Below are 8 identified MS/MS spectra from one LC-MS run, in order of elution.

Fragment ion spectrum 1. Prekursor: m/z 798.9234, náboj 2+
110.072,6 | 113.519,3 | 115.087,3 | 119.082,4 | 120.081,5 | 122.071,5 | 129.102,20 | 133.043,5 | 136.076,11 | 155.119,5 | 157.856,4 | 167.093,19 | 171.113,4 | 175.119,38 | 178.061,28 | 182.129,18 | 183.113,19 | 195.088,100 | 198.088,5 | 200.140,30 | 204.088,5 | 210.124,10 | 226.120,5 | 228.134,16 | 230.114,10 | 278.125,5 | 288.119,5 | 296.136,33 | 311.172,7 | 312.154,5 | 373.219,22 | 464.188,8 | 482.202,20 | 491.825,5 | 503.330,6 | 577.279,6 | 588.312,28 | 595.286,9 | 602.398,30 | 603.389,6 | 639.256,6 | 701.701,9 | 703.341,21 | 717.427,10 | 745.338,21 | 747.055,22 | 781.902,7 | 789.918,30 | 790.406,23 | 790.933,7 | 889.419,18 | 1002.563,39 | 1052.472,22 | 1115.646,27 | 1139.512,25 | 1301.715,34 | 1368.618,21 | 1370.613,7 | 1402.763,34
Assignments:
195.09: b2
1002.56: y9
175.12: y1
1301.72: y12
1402.76: y13
296.14: b3
602.40: y5
789.92: p-H2O²⁺
1115.65: y10
790.41: p-NH3²⁺
482.20: b5
167.09: a2
717.43: y6
595.29: b6
464.19: b5-H2O
577.28: b6-H2O
110.07: immonium H
503.33: y4
278.13: b3-H2O
288.12: int. TGE
171.11: int. IG
Candidate peptides:
* GHTGEIGLDDVSLKR - 99%

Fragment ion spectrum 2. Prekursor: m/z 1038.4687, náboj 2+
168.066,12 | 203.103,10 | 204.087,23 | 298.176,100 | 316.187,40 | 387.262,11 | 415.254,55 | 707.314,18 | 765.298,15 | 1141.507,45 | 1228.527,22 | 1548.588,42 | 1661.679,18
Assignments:
298.18: b3-H2O
415.25: b4
1141.51: y10
1548.59: y13
316.19: b3
1228.53: y11
707.31: y6
1661.68: y14
387.26: a4
203.10: b2
Candidate peptides:
* TTIVIC(cam)C(cam)SPSSYNESETK - 90%

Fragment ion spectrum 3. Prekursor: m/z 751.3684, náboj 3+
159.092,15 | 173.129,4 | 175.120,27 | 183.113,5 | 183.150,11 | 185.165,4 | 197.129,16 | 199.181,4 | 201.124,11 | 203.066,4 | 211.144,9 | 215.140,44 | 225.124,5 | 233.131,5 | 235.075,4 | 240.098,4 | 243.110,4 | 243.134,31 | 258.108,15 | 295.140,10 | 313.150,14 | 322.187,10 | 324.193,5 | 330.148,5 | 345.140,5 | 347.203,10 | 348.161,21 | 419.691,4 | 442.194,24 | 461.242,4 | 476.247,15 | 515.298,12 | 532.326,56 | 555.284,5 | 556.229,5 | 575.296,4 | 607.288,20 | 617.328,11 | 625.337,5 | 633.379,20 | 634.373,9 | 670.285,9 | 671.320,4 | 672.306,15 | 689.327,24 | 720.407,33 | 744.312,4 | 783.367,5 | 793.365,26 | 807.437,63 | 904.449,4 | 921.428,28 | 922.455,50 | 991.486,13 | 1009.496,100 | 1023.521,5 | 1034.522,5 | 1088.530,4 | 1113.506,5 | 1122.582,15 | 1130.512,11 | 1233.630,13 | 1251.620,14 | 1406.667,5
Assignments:
1009.50: y9
807.44: y7
532.33: y4
922.46: y8
215.14: int. EI-CO
720.41: y6
243.13: int. EI
175.12: y1
442.19: int. PSQE
689.33: b6
348.16: b3
633.38: y5
258.11: int. QE
1122.58: y10
672.31: b6-NH3
313.15: int. PSQ
1251.62: y11
1233.63: y11-H2O
991.49: y9-H2O
515.30: y4-NH3
1130.51: b10
183.15: int. PI-CO
201.12: b2
322.19: y2
295.14: int. PSQ-H2O
211.14: int. PI
330.15: b3-H2O
225.12: int. EI-H2O
1113.51: b10-NH3
345.14: int. SQE
183.11: b2-H2O
904.45: y8-H2O
203.07: int. SD
240.10: int. QE-H2O
461.24: b4
575.30: b5
671.32: b6-H2O
173.13: a2
235.08: int. SM(ox)
Candidate peptides:
* ISM(ox)INNPSQEISDSSTPIFR - 99%

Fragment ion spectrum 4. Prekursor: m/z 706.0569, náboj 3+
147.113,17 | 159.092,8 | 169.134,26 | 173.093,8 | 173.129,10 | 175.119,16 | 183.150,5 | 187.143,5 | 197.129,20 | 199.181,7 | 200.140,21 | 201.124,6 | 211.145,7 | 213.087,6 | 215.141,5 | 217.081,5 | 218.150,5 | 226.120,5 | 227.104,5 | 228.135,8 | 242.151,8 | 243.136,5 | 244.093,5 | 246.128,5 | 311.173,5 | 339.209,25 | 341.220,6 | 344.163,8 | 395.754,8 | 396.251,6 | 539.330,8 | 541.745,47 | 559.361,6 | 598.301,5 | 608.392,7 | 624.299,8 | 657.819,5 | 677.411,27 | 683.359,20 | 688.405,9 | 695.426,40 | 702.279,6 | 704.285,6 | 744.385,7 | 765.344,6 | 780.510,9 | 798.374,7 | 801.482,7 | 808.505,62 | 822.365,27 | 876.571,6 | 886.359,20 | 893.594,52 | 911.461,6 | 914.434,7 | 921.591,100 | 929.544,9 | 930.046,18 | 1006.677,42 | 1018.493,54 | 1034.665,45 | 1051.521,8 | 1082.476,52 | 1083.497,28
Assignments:
921.59: b8
808.51: b7
1082.48: y9
893.59: a8
541.75: y9²⁺
1034.67: b9
1006.68: a9
695.43: b6
822.37: y7-CH4SO
677.41: b6-H2O
169.13: int. PV-CO
339.21: b6-H2O²⁺
200.14: y2-H2O
886.36: y7
197.13: int. PV
147.11: y1
175.12: b3-H2O²⁺
780.51: a7
624.30: y5
395.75: b7-H2O²⁺
242.15: int. LQ
344.16: int. PVM(ox)
211.15: int. PI
608.39: b5
201.12: y2-NH3
702.28: int. PVM(ox)DQD
183.15: int. PI-CO
218.15: y2
244.09: int. DQ
Candidate peptides:
* RPILQSLLLPVM(ox)DQDYAK - 99%

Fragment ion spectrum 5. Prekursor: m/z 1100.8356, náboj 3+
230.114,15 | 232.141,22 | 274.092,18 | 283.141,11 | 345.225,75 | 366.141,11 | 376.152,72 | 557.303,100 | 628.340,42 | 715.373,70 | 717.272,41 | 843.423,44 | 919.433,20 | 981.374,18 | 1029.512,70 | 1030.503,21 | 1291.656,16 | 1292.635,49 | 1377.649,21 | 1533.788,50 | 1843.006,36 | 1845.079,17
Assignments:
557.30: y5
345.23: y3
376.15: int. PYD
1029.51: y9
715.37: y7
843.42: y8
628.34: y6
717.27: int. PYDPED
232.14: y2
981.37: b8
283.14: int. PGQ
Candidate peptides:
* YTPYDPEDPGQETNVSMSFIWQSAPDIGR - 90%

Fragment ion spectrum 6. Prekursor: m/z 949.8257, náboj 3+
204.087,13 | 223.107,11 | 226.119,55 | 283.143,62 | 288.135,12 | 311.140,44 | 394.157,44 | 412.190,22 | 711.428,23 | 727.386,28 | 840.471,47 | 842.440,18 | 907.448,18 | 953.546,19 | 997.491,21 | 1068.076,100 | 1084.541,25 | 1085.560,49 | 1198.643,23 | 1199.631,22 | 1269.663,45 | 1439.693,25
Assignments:
1068.08: y18²⁺
283.14: a2
226.12: int. PQ
840.47: y7
311.14: b2
727.39: int. PTRFPQ
1439.69: b11
1198.64: y10
711.43: y6
412.19: b3
953.55: y8
288.14: int. TW
Candidate peptides:
* YFTWDPTRFPQPLNMLEHLASKR - 90%

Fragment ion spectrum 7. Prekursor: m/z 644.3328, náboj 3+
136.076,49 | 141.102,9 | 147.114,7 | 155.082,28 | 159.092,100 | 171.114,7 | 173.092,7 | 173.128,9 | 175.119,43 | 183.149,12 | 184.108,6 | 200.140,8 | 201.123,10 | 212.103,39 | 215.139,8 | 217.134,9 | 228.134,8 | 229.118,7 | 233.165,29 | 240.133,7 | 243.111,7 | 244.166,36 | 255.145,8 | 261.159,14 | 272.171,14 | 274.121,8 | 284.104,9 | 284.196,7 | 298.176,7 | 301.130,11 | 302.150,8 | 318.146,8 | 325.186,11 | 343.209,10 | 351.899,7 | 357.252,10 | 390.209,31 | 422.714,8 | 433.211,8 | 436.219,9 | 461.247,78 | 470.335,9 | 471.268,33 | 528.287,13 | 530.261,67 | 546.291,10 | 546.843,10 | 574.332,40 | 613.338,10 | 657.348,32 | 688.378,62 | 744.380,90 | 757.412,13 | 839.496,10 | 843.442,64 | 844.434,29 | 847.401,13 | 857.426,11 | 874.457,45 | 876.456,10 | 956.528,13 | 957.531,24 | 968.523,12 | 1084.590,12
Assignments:
159.09: immonium W
461.25: y4
530.26: int. PFGID
688.38: y6
136.08: immonium Y
874.46: y7
175.12: y1
574.33: y5
390.21: y3
155.08: b2
847.40: b8
1084.59: y9
857.43: y7-NH3
302.15: int. PFG
318.15: b3
433.21: int. FGID
Candidate peptides:
* GPYPFGIDPIWNLATNR - 99%

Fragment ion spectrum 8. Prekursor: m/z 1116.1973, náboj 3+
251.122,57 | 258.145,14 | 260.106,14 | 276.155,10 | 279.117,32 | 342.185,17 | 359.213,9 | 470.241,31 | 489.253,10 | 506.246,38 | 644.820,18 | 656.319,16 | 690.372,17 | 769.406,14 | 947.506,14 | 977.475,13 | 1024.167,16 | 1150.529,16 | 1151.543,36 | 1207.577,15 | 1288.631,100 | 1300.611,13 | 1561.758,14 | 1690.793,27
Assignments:
1288.63: y11
251.12: a2
506.25: y4
279.12: b2
470.24: int. PIMQ
1690.79: y14
644.82: y11²⁺
690.37: y6
342.19: int. MPI
1150.53: y19²⁺
1561.76: y13
947.51: y8
260.11: int. MQ
769.41: int. PIMQWL
258.15: y2-H2O
489.25: b4
276.16: y2
Candidate peptides:
* FMPIMQWLYFDALEC(cam)LPEDKEALTEEK - 90%

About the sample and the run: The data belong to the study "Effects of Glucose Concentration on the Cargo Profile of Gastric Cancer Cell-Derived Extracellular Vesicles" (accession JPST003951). Species sampled: Mus musculus. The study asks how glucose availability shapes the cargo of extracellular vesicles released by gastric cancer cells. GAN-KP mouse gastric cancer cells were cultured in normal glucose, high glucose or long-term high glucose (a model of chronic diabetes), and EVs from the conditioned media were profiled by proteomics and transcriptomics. Experimental condition: strain: GAN-KP gastric cancer cells; material: extracellular vesicles from conditioned medium. Digestion was done with trypsin. Instrument of acquisition: Q Exactive.